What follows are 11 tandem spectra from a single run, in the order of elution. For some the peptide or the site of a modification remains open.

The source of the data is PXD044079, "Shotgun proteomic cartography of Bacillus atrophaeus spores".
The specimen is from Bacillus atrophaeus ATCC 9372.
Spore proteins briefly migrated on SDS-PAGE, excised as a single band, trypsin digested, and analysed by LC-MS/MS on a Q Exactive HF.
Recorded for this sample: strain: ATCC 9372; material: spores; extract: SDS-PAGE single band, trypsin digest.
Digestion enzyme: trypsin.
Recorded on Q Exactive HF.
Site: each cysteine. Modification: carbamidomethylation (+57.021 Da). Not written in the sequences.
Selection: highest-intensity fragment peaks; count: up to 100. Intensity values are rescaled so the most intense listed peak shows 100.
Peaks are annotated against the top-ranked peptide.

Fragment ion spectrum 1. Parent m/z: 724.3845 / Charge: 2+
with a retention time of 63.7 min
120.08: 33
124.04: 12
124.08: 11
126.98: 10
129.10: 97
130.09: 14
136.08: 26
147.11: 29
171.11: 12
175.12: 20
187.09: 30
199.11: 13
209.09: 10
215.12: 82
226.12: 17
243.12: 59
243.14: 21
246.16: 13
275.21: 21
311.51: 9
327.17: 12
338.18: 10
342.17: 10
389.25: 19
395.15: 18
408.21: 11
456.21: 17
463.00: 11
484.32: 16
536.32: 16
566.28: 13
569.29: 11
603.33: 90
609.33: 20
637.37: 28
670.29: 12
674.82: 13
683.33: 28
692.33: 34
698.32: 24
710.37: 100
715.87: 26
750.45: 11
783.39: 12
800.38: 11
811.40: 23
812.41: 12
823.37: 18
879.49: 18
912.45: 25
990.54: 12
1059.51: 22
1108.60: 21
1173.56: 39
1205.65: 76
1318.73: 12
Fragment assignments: no ion series assigned
Top candidate: no confident match

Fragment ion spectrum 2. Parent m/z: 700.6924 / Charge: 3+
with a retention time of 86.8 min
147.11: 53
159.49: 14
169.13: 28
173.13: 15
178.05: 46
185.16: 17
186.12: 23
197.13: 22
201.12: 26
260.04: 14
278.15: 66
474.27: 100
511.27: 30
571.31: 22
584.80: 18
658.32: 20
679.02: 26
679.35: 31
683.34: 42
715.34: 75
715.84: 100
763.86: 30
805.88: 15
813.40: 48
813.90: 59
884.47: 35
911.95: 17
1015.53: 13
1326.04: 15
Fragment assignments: 147.11 = y1 +K, 278.15 = y2 +M, 474.27 = y4 +PV, 884.47 = b8, 511.27 = b9(2+) +H, 584.80 = b10(2+) +F, 658.32 = b11(2+) +M[Oxidation], 715.34 = b12(2+) +N, 763.86 = b13(2+) +P, 813.40 = b14(2+) +V, 679.02 = parent-CH4SO(3+), 169.13 = internal PV-CO, 173.13 = internal SI-CO, 197.13 = internal PV, 201.12 = internal SI, 715.84 = b12(2+) 13C, 813.90 = b14(2+) 13C
Top candidate: RPESIIGMHFM[Oxidation]NPVPVMK selected as M+1 (confidence 0.99)

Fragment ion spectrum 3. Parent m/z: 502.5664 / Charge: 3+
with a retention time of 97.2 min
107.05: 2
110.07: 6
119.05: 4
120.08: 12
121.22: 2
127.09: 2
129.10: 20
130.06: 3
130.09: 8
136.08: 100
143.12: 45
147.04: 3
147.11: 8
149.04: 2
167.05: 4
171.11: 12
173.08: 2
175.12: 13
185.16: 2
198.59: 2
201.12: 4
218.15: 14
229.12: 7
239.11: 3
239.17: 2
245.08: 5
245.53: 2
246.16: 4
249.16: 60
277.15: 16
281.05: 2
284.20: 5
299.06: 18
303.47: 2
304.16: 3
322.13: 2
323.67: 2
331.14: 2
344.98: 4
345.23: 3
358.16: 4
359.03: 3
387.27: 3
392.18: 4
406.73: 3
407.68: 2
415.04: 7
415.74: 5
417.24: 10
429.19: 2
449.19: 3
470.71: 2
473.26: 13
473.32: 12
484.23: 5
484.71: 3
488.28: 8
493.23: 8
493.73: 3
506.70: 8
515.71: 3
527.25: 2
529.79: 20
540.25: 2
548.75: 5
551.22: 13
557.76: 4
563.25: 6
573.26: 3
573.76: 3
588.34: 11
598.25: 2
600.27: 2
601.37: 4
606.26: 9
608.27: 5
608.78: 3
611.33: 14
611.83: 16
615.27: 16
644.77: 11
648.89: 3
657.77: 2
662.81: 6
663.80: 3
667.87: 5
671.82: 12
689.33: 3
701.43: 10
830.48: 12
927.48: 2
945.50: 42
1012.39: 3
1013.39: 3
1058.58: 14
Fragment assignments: 147.11 = y1 +K, 218.15 = y2 +A, 493.23 = y9(2+), 557.76 = y10(2+) +E, 615.27 = y11(2+) +D, 671.82 = y12(2+) +I, 277.15 = b2 +YI, 392.18 = b3 +D, 129.10 = y1-H2O, 130.09 = y1-NH3, 201.12 = y2-NH3, 484.23 = y9-H2O(2+), 548.75 = y10-H2O(2+), 606.26 = y11-H2O(2+), 662.81 = y12-H2O(2+), 249.16 = a2, 284.20 = internal LGL, 358.16 = internal IDE, 136.08 = Imm-Y
Top candidate: YIDELGLPAYDAK with a calcium ion in place of two protons (+37.947 Da) (unlocalised) (confidence 0.90)

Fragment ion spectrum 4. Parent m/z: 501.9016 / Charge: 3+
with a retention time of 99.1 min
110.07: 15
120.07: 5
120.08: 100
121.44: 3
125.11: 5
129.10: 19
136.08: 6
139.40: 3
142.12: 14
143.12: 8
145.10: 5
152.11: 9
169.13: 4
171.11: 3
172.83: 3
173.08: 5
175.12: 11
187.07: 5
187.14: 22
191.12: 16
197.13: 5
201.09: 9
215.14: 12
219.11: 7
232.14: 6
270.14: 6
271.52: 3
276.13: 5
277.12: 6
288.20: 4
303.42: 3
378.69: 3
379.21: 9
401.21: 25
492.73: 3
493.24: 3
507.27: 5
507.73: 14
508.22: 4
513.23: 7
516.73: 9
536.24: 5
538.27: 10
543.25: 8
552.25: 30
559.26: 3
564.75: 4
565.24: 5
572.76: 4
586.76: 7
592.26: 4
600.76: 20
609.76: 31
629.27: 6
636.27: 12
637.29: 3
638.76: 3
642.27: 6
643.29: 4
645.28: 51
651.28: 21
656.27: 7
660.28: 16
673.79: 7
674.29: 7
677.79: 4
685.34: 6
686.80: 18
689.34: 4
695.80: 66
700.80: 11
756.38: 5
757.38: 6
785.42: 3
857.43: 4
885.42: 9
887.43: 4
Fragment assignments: 552.25 = y9(2+), 609.76 = y10(2+) +D, 645.28 = y11(2+) +A, 695.80 = y12(2+) +T, 215.14 = b2 +LT, 513.23 = b9(2+), 201.09 = y2-H2O, 543.25 = y9-H2O(2+), 600.76 = y10-H2O(2+), 636.27 = y11-H2O(2+), 686.80 = y12-H2O(2+), 197.13 = b2-H2O, 187.14 = a2, 187.07 = internal AD, 277.12 = internal FE, 120.08 = Imm-F
Top candidate: LTADSKEIEIFEA plus a calcium ion in place of two protons (+37.947 Da), site not determined (confidence 0.90)

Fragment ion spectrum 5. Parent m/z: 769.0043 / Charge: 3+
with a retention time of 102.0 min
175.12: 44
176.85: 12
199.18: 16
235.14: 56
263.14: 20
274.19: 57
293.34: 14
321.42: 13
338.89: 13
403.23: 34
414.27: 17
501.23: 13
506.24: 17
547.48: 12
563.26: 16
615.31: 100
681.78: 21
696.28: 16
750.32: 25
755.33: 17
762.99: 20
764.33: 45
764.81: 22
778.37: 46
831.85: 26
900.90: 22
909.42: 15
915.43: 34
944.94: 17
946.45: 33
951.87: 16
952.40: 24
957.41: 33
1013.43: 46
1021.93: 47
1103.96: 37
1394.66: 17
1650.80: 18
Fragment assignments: 175.12 = y1 +R, 274.19 = y2 +V, 403.23 = y3 +E, 615.31 = y5 +PD, 778.37 = y6 +Y, 915.43 = y7 +H, 957.41 = y15(2+), 1021.93 = y16(2+) +E, 263.14 = b2 +VY, 764.33 = b12(2+), 501.23 = y4-NH3, 755.33 = y12-NH3(2+), 1013.43 = y16-NH3(2+), 235.14 = a2, 762.99 = parent-H2O(3+)
Top candidate: VYENCILMESIHYPDEVR with a calcium ion in place of two protons (+37.947 Da) (unlocalised) (confidence 0.40)

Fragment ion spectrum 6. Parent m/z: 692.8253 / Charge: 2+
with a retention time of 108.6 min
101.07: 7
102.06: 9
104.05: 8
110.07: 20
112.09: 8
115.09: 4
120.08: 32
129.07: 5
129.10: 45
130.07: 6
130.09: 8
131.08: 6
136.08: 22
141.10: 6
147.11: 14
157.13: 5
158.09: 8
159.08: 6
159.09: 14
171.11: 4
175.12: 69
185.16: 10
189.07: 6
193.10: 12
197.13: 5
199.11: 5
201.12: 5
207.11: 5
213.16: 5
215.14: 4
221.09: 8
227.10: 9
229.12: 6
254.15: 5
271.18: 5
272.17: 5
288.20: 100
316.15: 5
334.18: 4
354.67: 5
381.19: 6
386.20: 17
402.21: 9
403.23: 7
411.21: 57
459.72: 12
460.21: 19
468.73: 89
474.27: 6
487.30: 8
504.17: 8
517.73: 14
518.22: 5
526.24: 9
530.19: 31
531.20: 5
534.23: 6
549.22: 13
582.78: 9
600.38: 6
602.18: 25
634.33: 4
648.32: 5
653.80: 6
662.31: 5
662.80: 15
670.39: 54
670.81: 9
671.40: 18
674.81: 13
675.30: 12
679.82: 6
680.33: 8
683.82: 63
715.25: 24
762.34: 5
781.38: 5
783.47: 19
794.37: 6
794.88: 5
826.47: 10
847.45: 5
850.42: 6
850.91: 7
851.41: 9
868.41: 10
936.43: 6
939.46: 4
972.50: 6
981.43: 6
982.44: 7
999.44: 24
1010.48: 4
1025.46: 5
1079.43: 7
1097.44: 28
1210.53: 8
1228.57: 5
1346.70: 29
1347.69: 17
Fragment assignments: 175.12 = y1 +R, 288.20 = y2 +I, 403.23 = y3 +D, 474.27 = y4 +A, 670.39 = y6 +PV, 783.47 = y7 +I, 468.73 = y8(2+) +D[Cation:Ca], 526.24 = y9(2+) +D, 582.78 = y10(2+) +L, 221.09 = b2 +GY, 334.18 = b3 +L, 602.18 = b5 +DD[Cation:Ca], 715.25 = b6 +I, 1097.44 = b10, 1210.53 = b11 +I, 158.09 = y1-NH3, 271.18 = y2-NH3, 386.20 = y3-NH3, 459.72 = y8-H2O(2+), 460.21 = y8-NH3(2+), 517.73 = y9-NH3(2+), 1079.43 = b10-H2O, 193.10 = a2, 683.82 = parent-H2O(2+), 171.11 = internal VA, 197.13 = internal PV, 201.12 = internal LD-CO, 229.12 = internal LD, 112.09 = Imm-R-NH3, 136.08 = Imm-Y
Top candidate: GYLDDIPVADIR and a calcium ion in place of two protons (+37.947 Da), position not fixed by the fragments (confidence 0.90)

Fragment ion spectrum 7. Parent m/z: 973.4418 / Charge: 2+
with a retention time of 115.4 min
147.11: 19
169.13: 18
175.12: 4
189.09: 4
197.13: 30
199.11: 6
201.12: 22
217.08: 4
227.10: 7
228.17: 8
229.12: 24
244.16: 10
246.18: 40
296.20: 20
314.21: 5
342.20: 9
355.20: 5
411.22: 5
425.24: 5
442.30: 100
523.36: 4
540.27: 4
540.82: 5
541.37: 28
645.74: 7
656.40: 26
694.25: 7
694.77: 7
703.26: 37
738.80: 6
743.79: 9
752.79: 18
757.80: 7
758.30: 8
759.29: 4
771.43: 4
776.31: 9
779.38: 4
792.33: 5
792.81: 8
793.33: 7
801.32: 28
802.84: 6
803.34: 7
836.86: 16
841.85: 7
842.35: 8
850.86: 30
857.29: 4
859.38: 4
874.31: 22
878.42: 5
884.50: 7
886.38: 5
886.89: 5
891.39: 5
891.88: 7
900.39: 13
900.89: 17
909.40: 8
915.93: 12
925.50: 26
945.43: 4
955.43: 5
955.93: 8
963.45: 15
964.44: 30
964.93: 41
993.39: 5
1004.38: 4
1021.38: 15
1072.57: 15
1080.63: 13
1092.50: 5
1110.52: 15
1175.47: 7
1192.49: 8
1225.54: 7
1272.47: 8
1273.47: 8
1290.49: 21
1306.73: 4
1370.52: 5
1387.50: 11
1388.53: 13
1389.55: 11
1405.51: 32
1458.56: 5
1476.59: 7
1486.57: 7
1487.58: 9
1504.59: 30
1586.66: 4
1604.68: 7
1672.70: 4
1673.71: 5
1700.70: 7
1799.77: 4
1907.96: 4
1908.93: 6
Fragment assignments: 147.11 = y1 +K, 246.18 = y2 +V, 442.30 = y4 +PV, 541.37 = y5 +V, 656.40 = y6 +D, 771.43 = y7 +D, 925.50 = y9 +PG, 1072.57 = y10 +F, 1604.68 = y14, 802.84 = y14(2+), 859.38 = y15(2+) +L, 915.93 = y16(2+) +L, 229.12 = b2 +DL, 342.20 = b3 +L, 759.29 = b6 +SE[Cation:Ca]Y, 874.31 = b7 +D, 1021.38 = b8 +F, 1175.47 = b10 +PG, 1290.49 = b11 +D, 1405.51 = b12 +D, 1504.59 = b13 +V, 1700.70 = b15 +PV, 1799.77 = b16 +V, 228.17 = y2-H2O, 1586.66 = y14-H2O, 411.22 = b4-H2O, 1272.47 = b11-H2O, 1387.50 = b12-H2O, 1486.57 = b13-H2O, 201.12 = a2, 314.21 = a3, 993.39 = a8, 1476.59 = a13, 1672.70 = a15, 964.44 = parent-H2O(2+), 964.93 = parent-NH3(2+), 169.13 = internal VP-CO, 197.13 = internal VP, 296.20 = internal VPV, 803.34 = y14(2+) 13C, 1273.47 = b11-H2O 13C, 1487.58 = b13-H2O 13C, 1673.71 = a15 13C
Top candidate: DLLSEYDFPGDDVPVVK + a calcium ion in place of two protons (+37.947 Da) (site open) (confidence 0.90)

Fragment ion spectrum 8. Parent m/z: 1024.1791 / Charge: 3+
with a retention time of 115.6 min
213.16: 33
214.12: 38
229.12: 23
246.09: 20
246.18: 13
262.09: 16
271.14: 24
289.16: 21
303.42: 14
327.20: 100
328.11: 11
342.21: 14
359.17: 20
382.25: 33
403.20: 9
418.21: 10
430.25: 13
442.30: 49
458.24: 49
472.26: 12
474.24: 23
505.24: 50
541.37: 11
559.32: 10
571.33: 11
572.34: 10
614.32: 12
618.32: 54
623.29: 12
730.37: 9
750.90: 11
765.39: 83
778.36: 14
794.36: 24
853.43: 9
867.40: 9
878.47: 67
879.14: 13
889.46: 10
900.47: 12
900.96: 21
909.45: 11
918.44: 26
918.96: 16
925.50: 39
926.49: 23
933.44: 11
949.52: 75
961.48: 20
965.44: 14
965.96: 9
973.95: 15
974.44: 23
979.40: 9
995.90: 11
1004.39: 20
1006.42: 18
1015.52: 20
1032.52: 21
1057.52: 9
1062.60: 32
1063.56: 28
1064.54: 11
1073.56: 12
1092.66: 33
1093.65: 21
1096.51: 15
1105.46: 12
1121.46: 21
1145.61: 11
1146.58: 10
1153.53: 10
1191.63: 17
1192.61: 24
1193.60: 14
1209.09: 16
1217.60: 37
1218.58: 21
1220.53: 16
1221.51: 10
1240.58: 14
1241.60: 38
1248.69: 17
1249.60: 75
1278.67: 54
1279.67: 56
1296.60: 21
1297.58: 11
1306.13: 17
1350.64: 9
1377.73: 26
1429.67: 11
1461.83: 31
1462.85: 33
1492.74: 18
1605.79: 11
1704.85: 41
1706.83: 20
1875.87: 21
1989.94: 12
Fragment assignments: 289.16 = y2 +NR, 418.21 = y3 +E, 505.24 = y4 +S, 618.32 = y5 +L, 765.39 = y6 +F, 878.47 = y7 +L, 949.52 = y8 +A, 1062.60 = y9 +L, 1191.63 = y10 +E, 1278.67 = y11 +S, 1377.73 = y12 +V, 1492.74 = y13 +D, 1704.85 = y15 +PD, 1249.60 = y22(2+), 1306.13 = y23(2+) +I, 213.16 = b2 +LV, 327.20 = b3 +N, 458.24 = b4 +M, 571.33 = b5 +I, 1193.60 = b10, 1240.58 = y22-H2O(2+), 1217.60 = b22-NH3(2+), 430.25 = a4, 214.12 = internal VN, 246.09 = internal NM, 328.11 = internal PDD, 359.17 = internal NMI, 1279.67 = y11 13C
Top candidate: LVNMIPM[Oxidation]QHLGNPDDVSELALFLSENR selected as M+2 (confidence 0.98)

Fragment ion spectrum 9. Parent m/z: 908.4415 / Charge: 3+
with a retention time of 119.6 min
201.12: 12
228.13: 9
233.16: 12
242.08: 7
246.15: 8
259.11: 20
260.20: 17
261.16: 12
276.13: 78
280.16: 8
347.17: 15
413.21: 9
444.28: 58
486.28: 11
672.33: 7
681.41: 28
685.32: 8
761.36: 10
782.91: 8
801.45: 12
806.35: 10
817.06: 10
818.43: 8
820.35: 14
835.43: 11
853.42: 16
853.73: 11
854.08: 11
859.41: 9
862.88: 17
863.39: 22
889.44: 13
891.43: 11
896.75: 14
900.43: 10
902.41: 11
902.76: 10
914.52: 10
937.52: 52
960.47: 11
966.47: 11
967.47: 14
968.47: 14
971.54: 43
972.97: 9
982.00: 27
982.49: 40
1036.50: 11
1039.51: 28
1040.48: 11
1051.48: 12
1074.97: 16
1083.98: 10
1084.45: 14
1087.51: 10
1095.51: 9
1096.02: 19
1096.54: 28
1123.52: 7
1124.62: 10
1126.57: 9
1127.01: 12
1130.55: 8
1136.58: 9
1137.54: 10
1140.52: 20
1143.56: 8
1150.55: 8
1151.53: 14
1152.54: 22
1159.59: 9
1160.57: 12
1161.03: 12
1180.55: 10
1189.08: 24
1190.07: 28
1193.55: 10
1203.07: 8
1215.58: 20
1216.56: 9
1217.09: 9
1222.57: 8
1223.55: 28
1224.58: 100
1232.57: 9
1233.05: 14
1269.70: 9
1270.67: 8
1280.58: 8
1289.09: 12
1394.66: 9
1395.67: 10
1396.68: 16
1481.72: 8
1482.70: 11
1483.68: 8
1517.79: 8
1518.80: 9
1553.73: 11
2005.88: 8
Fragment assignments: no ion series assigned
Top candidate: unknown

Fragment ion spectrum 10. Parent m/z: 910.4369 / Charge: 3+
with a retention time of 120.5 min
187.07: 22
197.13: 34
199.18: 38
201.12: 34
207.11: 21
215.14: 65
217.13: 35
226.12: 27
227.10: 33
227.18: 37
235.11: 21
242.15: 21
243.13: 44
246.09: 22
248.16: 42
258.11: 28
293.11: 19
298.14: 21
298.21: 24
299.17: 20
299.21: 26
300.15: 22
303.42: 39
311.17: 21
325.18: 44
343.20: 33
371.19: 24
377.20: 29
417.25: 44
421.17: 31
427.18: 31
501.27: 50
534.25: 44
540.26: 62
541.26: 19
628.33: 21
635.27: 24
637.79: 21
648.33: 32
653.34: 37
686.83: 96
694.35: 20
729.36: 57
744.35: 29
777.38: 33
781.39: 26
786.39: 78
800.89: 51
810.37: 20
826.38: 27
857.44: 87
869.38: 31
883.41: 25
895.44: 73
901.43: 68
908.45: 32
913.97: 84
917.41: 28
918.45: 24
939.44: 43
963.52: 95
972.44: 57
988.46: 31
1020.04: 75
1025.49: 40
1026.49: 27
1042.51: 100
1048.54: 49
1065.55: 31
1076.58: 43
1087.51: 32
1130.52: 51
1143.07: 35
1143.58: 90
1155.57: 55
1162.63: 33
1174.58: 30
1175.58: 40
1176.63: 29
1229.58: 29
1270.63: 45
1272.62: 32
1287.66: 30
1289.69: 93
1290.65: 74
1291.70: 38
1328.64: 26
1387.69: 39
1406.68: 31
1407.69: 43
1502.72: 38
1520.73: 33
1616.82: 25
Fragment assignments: 248.16 = y2 +TK, 377.20 = y3 +E, 540.26 = y4 +Y, 653.34 = y5 +L, 895.44 = y7 +NQ, 1042.51 = y8 +F, 1270.63 = y10 +DL, 235.11 = b2 +YA, 421.17 = b4 +GE, 534.25 = b5 +L, 939.44 = b8 +IEY, 1025.49 = y8-NH3, 207.11 = a2
Top candidate: YAGELIEYPFSSTDLFNQLYETK selected as M+1 (confidence 0.99)

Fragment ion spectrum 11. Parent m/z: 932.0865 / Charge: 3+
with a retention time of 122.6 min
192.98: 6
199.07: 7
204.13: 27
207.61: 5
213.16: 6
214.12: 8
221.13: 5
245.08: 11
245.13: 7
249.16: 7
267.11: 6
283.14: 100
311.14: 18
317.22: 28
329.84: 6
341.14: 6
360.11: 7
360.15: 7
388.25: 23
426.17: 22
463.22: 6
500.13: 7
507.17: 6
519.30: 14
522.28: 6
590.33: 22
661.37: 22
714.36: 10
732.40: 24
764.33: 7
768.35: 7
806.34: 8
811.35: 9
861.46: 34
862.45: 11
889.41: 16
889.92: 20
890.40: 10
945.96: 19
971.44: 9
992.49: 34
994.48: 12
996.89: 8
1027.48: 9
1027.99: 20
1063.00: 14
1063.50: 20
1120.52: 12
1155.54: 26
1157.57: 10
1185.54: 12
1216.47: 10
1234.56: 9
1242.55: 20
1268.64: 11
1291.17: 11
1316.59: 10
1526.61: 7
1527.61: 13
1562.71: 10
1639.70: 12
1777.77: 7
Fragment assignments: no ion series assigned
Top candidate: no reliable match